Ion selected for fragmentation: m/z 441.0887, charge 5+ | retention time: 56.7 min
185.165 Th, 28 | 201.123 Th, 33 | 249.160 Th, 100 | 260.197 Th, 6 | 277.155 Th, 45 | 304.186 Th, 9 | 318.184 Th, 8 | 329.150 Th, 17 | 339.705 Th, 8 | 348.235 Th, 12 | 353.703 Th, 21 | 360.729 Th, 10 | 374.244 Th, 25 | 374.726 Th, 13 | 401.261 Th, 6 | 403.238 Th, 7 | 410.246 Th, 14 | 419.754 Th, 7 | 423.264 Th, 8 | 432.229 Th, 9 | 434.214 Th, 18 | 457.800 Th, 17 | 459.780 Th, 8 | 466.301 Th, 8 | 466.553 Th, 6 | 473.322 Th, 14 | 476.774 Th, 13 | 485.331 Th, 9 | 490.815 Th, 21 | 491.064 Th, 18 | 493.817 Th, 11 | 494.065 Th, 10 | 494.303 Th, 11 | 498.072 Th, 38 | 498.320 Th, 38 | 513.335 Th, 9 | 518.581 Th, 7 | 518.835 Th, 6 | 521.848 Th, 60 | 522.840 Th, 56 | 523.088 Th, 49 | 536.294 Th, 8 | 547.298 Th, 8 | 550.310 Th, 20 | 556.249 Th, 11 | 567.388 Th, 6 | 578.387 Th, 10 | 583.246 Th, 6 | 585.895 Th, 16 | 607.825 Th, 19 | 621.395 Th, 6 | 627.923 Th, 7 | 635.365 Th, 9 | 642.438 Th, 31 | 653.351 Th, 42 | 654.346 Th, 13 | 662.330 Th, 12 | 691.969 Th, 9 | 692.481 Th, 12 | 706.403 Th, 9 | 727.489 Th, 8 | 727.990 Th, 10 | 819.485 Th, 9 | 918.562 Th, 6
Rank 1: LVERLHAVLKPFLLRRIK
Estimated probability: 90%
Modified residues: none
Elemental formula: C104H181N31O21
Theoretical neutral mass: 2200.4048 Da
Mass error: +1.0 ppm
Matched intensity: 26%
Backbone bonds with an ion: 7 of 17
Stretches of unproven order: L1-H6, F12-R16, I17-K18
Ion assignments: y2 +IK (260.197); y7 2+ (473.322); y8 2+ +P (521.848); y8 3+ (348.235); y9 2+ +K (585.895); y10 2+ +L (642.438); y11 2+ +V (691.969); y12 2+ +A (727.489); y12 3+ (485.331); b6 2+ (374.726); b7 +A (819.485); b7 2+ (410.246); b8 2+ +V (459.780); y8-NH3 2+ (513.335); a2 (185.165); internal FLL (374.244); internal ERLH (536.294); y12 2+ isotope (727.990)

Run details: Organism of origin: Homo sapiens. The sample: strain: U2OS; treatment: hydroxyurea; time: 24 h; extract: His10-SUMO-2 conjugate purification (denaturing). Proteins were cut into peptides with trypsin. Fragmentation | HCD.